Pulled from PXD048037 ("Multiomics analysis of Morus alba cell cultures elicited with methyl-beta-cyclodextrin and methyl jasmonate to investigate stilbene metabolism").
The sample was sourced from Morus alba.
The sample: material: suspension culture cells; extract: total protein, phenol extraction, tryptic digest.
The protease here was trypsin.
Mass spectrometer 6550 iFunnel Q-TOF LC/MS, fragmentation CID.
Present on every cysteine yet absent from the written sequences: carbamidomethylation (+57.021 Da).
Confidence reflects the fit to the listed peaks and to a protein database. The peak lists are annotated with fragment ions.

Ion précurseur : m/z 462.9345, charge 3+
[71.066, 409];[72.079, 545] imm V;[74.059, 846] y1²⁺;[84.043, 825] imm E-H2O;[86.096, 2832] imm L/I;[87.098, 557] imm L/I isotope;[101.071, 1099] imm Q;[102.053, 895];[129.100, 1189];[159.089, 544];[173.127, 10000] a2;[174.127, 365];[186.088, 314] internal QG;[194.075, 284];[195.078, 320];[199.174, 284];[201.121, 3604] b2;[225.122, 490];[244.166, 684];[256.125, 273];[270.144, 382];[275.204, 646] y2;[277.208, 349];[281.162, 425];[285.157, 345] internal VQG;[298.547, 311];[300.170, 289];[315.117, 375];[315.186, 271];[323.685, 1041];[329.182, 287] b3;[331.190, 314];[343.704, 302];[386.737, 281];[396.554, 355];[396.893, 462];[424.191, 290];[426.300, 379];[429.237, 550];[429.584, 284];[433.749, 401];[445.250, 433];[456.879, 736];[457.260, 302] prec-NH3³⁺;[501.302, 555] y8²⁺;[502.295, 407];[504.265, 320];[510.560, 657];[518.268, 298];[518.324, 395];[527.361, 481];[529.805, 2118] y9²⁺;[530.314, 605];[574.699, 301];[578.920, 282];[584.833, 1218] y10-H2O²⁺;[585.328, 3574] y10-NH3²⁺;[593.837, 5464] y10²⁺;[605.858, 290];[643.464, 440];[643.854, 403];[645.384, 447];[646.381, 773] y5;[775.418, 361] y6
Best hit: TVQGLIEELEKK
How sure: firm
Molecular formula: C61H107N15O21; Intensity explained: 65%; Cleavages seen: 7 of 11; Observed mass: 1385.782 Da